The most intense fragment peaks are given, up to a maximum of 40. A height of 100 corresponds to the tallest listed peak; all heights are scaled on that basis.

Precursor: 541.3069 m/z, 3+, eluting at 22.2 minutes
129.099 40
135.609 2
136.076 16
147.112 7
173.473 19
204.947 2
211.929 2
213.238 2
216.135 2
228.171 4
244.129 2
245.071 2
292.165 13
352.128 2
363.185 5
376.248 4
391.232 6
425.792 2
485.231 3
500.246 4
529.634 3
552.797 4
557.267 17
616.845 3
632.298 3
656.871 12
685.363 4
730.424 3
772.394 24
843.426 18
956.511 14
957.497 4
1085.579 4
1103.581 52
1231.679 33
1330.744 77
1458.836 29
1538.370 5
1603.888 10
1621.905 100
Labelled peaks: 1621.905 precursor | 1330.744 y12 | 1103.581 y10 | 1231.679 y11 | 1458.836 y13 | 772.394 y7 | 843.426 y8 | 557.267 y5 | 136.076 immonium Y | 956.511 y9 | 292.165 b2 | 656.871 y12-H2O++ | 147.112 y1 | 391.232 b3 | 363.185 y3 | 500.246 y4 | 1085.579 y10-H2O | 228.171 KV internal | 685.363 y6 | 216.135 SK internal
Candidate sequences:
#1 YKVKFLASKGHSEK - 0.99
Mods: none
Formula: C75H120N20O20
Backbone bonds with an ion: 12 of 13
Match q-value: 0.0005
Taxon: Homo sapiens
Precursor neutral mass: 1620.899 Da
Order not fixed by the main ion series: S12-E13

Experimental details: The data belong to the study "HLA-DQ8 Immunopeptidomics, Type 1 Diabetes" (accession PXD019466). Taxon: Homo sapiens. Cells lysed, HLA-DQ purified with anti-DQ antibody (SPV-L3), peptides eluted with acetic acid, RP-HPLC fractionated, concatenated fractions analysed by nanoLC on Orbitrap Fusion, data-dependent acquisition. The peptides went into the measurement without being digested by a protease. Spectra were acquired on Orbitrap Fusion.